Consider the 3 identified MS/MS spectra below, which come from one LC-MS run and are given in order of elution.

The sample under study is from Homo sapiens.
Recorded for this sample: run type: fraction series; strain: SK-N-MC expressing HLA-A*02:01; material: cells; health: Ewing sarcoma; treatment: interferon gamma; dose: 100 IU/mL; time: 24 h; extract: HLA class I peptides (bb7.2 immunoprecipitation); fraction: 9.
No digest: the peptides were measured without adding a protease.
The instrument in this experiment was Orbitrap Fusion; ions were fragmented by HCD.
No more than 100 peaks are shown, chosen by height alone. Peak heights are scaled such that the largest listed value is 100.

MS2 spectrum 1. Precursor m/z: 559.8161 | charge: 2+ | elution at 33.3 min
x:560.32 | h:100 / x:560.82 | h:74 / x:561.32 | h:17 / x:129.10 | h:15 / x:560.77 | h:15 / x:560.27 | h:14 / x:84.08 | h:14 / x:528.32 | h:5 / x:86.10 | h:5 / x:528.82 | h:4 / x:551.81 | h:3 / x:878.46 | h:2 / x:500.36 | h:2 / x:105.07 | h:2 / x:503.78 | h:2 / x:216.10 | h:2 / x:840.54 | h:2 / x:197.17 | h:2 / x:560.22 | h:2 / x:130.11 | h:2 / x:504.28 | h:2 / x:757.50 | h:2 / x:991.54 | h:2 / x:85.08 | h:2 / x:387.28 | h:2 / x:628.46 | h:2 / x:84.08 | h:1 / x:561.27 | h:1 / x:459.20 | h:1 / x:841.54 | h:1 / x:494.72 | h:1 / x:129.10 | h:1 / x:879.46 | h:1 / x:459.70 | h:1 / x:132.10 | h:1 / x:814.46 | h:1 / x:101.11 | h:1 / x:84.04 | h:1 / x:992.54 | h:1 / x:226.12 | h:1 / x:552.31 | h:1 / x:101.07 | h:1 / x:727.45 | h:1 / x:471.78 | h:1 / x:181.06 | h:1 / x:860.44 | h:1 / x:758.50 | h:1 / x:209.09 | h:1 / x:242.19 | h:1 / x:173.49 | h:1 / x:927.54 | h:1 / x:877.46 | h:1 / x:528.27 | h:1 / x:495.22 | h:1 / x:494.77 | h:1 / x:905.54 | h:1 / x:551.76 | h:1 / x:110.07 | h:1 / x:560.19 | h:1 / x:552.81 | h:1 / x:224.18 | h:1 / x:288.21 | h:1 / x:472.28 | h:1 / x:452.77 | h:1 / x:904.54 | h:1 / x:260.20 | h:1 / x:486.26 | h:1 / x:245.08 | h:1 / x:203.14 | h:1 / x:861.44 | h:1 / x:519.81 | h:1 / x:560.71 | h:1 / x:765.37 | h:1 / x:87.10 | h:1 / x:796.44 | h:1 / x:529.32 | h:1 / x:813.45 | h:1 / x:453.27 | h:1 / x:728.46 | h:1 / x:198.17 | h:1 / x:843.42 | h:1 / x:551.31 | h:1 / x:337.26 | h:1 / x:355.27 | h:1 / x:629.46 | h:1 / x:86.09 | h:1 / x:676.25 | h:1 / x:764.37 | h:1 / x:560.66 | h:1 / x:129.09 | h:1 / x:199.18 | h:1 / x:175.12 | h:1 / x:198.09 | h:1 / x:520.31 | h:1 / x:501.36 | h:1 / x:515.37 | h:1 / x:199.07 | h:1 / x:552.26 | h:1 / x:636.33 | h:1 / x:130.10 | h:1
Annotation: 132.10 [y1 +L] | 260.20 [y2 +K] | 764.37 [y6] | 877.46 [y7 +L] | 242.19 [b2 +KL] | 355.27 [b3 +L] | 813.45 [y7-CH4SO] | 224.18 [b2-H2O] | 337.26 [b3-H2O] | 101.11 [a1] | 84.04 [immonium E-H2O] | 84.08 [immonium K-NH3] | 86.10 [immonium L/I] | 85.08 [immonium K-NH3 isotope] | 87.10 [immonium L/I isotope]
Ranked matches:
* KLLENM[Oxidation]NKL - fairly high
Intensity explained: 9% | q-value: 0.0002
Looks chimeric with: SQM[Oxidation]EKIVRI, 2+, precursor 560.31. Ions: 216.10 [b2] | 288.21 [y2] | 387.28 [y3] | 500.36 [y4] | 628.46 [y5] | 757.50 [y6] | 904.54 [y7]

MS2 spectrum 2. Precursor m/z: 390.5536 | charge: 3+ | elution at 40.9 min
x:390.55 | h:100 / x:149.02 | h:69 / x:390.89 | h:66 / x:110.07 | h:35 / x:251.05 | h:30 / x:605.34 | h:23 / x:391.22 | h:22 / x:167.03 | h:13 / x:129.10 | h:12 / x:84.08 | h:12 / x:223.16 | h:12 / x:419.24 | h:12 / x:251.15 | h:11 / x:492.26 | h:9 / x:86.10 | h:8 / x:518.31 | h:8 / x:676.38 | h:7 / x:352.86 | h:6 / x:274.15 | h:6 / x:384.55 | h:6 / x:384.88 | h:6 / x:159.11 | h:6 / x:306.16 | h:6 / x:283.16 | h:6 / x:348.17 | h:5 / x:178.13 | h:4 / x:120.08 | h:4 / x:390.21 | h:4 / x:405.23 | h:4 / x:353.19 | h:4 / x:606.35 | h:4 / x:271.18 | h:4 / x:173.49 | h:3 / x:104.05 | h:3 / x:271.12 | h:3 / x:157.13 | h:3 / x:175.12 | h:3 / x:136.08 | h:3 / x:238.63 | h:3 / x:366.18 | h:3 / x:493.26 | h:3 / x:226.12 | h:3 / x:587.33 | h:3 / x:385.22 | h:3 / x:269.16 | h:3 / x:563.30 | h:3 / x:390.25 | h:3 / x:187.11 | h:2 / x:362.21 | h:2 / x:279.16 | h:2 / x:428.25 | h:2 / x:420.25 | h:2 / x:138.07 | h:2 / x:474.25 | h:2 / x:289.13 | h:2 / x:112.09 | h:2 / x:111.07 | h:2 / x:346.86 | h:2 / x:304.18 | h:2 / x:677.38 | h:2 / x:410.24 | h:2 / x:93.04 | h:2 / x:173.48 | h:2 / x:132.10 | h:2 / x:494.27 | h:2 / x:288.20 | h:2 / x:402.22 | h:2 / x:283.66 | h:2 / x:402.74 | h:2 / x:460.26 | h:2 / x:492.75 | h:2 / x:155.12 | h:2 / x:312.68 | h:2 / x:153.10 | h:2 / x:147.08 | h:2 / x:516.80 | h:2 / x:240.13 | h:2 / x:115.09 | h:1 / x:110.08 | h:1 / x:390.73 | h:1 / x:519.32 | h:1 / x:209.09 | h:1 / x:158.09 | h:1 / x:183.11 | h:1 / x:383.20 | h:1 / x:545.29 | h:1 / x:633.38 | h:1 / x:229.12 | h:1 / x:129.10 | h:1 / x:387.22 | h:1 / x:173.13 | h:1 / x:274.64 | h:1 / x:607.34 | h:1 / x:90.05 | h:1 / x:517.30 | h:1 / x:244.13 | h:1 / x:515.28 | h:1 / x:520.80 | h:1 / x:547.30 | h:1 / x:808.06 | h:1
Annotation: 132.10 [y1 +L] | 288.20 [y2 +R] | 419.24 [y3 +M] | 518.31 [y4 +V] | 605.34 [y5 +S] | 676.38 [y6 +A] | 402.74 [y7++ +K] | 460.26 [y8++ +D] | 516.80 [y9++ +L] | 251.15 [b2 +HL] | 366.18 [b3 +D] | 494.27 [b4 +K] | 283.16 [b5++ +A] | 271.18 [y2-NH3] | 402.22 [y3-NH3] | 587.33 [y5-H2O] | 348.17 [b3-H2O] | 238.63 [b4-H2O++] | 547.30 [b5-H2O] | 274.15 [b5-H2O++] | 274.64 [b5-NH3++] | 223.16 [a2] | 384.55 [precursor-H2O+++] | 390.55 [precursor+++] | 387.22 [internal VMR] | 428.25 [internal LDKA] | 474.25 [internal SVMR] | 84.08 [immonium K-NH3] | 86.10 [immonium L/I] | 104.05 [immonium M] | 110.07 [immonium H] | 112.09 [immonium R-NH3] | 111.07 [immonium H isotope] | 283.66 [b5++ isotope] | 384.88 [precursor-H2O+++ isotope] | 385.22 [precursor-H2O+++ 2nd isotope] | 390.89 [precursor+++ isotope] | 391.22 [precursor+++ 2nd isotope] | 420.25 [y3 isotope] | 517.30 [y9++ isotope] | 519.32 [y4 isotope] | 606.35 [y5 isotope] | 677.38 [y6 isotope]
Ranked matches:
* HLDKASVMRL - high
Intensity explained: 61% | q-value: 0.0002

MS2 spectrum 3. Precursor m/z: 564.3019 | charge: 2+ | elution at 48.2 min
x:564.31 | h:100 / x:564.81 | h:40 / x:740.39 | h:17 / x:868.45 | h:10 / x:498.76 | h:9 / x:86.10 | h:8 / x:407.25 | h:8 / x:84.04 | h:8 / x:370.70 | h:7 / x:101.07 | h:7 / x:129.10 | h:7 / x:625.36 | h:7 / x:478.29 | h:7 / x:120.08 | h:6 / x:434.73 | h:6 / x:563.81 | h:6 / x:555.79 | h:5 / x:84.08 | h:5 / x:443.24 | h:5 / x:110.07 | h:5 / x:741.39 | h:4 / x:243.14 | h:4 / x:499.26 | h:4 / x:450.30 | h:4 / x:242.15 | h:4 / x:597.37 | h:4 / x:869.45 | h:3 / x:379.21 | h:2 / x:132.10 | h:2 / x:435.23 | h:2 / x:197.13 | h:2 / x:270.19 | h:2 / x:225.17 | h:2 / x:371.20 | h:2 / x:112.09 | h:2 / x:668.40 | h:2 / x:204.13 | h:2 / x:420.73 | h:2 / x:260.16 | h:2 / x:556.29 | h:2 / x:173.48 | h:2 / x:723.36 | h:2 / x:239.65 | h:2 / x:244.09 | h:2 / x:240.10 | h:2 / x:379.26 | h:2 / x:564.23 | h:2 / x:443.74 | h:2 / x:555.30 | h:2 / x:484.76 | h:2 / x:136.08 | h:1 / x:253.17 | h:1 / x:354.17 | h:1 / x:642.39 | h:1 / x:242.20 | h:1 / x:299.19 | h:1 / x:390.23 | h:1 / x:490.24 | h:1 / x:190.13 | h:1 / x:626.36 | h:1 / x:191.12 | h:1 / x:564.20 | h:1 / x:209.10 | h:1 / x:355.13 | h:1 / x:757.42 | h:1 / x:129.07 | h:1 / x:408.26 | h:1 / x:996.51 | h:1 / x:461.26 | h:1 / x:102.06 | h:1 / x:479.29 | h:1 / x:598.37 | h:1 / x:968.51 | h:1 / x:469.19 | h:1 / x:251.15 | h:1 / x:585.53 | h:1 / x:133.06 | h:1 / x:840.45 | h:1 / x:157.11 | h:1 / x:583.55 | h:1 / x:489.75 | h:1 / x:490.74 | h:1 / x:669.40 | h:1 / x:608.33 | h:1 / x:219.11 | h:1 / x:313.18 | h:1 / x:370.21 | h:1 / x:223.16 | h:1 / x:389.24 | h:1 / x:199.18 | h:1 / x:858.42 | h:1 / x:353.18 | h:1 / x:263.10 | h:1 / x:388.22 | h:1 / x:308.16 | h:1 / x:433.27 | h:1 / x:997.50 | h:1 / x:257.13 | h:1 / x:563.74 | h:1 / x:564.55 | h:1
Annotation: 132.10 [y1 +L] | 260.16 [y2 +Q] | 388.22 [y3 +Q] | 858.42 [y7] | 270.19 [b2 +RL] | 407.25 [b3 +H] | 478.29 [b4 +A] | 239.65 [b4++] | 625.36 [b5 +F] | 313.18 [b5++] | 740.39 [b6 +D] | 370.70 [b6++] | 868.45 [b7 +Q] | 434.73 [b7++] | 996.51 [b8 +Q] | 498.76 [b8++] | 242.15 [y2-H2O] | 243.14 [y2-NH3] | 370.21 [y3-H2O] | 253.17 [b2-NH3] | 389.24 [b3-H2O] | 390.23 [b3-NH3] | 461.26 [b4-NH3] | 608.33 [b5-NH3] | 723.36 [b6-NH3] | 489.75 [b8-H2O++] | 490.24 [b8-NH3++] | 242.20 [a2] | 379.26 [a3] | 450.30 [a4] | 597.37 [a5] | 840.45 [a7] | 968.51 [a8] | 555.30 [precursor-H2O++] | 555.79 [precursor-NH3++] | 564.31 [precursor++] | 191.12 [internal AF-CO] | 209.10 [internal HA] | 219.11 [internal AF] | 223.16 [internal LH-CO] | 244.09 [internal DQ] | 251.15 [internal LH] | 257.13 [internal QQ] | 263.10 [internal FD] | 84.04 [immonium Q-NH3] | 86.10 [immonium L/I] | 101.07 [immonium Q] | 110.07 [immonium H] | 112.09 [immonium R-NH3] | 120.08 [immonium F] | 371.20 [b6++ isotope] | 408.26 [b3 isotope] | 435.23 [b7++ isotope] | 479.29 [b4 isotope] | 499.26 [b8++ isotope] | 556.29 [precursor-NH3++ isotope] | 564.81 [precursor++ isotope] | 598.37 [a5 isotope] | 626.36 [b5 isotope] | 741.39 [b6 isotope] | 869.45 [b7 isotope]
Ranked matches:
* RLHAFDQQL - high
Intensity explained: 83% | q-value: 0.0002